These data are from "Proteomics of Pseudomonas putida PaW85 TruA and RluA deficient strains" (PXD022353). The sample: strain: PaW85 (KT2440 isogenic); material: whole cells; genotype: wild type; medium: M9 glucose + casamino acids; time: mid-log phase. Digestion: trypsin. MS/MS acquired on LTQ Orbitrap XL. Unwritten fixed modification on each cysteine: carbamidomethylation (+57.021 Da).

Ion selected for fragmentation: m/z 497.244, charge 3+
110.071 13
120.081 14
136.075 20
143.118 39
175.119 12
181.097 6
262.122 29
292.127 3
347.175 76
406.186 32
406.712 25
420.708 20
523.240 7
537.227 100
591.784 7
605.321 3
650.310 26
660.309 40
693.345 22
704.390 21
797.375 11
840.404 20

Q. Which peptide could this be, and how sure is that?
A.
  GLHRNDFIMCAR | 0.99

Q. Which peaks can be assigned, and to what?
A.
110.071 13 immonium H
120.081 14 immonium F
136.075 20 ?
143.118 39 a2
175.119 12 y1
181.097 6 ?
262.122 29 ?
292.127 3 ?
347.175 76 b6²⁺
406.186 32 y3
406.712 25 ?
420.708 20 b7²⁺
523.240 7 int(HRND)
537.227 100 y4
591.784 7 y9²⁺
605.321 3 ?
650.310 26 y5
660.309 40 y10²⁺
693.345 22 b6
704.390 21 ?
797.375 11 y6
840.404 20 b7

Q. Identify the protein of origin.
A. Pterin-4-alpha-carbinolamine dehydratase (phhB, Q88EH2), residues 95 to 106.

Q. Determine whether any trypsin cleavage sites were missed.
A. The chain stayed uncut after R4, which makes 1.

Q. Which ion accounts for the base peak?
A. At m/z 537.227: y4, corresponding to the last 4 residues (MCAR), charge 1+.

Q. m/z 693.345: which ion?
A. The ion b6 accounts for m/z 693.345: the first 6 residues (GLHRND), charge 1+.